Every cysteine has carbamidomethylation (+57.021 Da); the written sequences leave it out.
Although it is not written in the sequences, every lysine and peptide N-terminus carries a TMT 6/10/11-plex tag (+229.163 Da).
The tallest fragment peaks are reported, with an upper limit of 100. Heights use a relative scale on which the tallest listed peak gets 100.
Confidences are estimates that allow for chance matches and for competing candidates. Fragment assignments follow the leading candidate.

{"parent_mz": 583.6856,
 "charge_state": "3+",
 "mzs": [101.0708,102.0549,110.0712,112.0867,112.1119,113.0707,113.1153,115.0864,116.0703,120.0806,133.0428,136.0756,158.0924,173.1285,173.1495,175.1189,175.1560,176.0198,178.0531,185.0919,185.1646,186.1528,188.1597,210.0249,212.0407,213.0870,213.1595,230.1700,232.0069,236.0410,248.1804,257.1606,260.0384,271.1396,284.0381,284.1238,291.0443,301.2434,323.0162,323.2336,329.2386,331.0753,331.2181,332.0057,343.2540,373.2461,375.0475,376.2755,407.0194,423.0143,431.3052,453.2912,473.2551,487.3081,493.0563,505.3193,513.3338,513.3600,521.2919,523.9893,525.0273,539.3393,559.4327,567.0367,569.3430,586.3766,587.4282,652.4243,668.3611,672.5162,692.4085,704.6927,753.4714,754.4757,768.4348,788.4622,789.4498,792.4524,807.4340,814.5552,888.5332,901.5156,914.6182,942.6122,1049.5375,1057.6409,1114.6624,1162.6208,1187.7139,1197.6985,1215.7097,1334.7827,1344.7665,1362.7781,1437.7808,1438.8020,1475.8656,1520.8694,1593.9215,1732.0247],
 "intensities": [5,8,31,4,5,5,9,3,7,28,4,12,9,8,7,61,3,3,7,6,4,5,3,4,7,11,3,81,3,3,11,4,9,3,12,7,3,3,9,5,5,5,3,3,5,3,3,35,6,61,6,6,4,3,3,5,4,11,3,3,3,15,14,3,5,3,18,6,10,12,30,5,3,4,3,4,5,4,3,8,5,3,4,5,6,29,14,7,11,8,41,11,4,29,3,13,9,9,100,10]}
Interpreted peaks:
101.0708,imm. Q
112.0867,imm. R-NH3
120.0806,imm. F
158.0924,y1-NH3
175.1189,y1
230.1700,tag ion
257.1606,y2-NH3
559.4327,a1
587.4282,b1
672.5162,a2
692.4085,y6
807.4340,y7
814.5552,b3
914.6182,a4
942.6122,b4
1049.5375,y9
1057.6409,b5
1114.6624,b6
1162.6208,y10
1187.7139,a7
1197.6985,b7-H2O
1215.7097,b7
1334.7827,a8
1344.7665,b8-H2O
1362.7781,b8
1475.8656,b9
Best candidate: KINQDGTFLVR
Confidence in the match: 0.99
Competing matches: none found
Modified residues: only the fixed ones | Molecular formula: C73[13C]8H135N19[15N]2O21 | Calculated mass: 1748.0350 Da | Error: -0.0 ppm | Intensity explained: 42% | Bond coverage: 10 of 10 | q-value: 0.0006 | Protein match: Lymphocyte cytosolic protein 2 (LCP2, Q13094) | Location: 438-448 | Observed mass: 1748.035 Da | Residues the ladder does not order: none

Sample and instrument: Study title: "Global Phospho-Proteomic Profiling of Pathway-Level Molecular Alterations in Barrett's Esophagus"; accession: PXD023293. The material is from Homo sapiens. Sample conditions: material: esophageal biopsy; multiplexed: Barrett's esophagus, paired adjacent normal and non-Barrett's control biopsies. Protease for the digest: trypsin. The measurements were made on Q Exactive HF-X. These are deconvoluted peaks, so an ion of higher charge, the precursor included, can appear at its 1+ m/z.